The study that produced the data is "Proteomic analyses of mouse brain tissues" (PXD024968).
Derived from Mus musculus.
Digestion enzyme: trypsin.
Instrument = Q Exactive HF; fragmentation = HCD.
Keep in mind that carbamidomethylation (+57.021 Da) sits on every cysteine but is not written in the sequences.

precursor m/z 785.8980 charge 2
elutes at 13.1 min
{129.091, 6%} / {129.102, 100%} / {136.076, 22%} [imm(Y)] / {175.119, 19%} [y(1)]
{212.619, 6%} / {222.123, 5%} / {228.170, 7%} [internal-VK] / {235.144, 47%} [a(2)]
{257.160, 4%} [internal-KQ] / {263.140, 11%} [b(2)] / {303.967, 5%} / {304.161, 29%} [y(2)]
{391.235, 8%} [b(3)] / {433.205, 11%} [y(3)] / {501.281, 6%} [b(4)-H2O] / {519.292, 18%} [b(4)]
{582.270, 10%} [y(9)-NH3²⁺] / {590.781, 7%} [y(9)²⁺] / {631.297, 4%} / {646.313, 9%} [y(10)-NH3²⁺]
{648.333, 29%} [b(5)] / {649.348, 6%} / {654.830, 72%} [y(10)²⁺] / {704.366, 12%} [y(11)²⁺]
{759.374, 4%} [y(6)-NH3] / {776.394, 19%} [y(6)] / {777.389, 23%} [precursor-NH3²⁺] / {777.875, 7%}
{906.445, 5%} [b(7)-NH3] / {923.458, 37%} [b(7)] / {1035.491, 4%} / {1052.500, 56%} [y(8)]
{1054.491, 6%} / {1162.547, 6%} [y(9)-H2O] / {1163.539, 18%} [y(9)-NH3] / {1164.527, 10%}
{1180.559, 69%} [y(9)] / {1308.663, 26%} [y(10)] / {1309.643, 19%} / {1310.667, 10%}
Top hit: YVKQEFQSKEER
Posterior probability: 99%
Mods: none
Mass error: +1.7 ppm
Share of listed intensity explained: 76%
Backbone bonds with an ion: 10 of 11
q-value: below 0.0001
Protein's organism: Mus musculus
Observed mass: 1569.781 Da
Order not shown by the fragments: S8-K9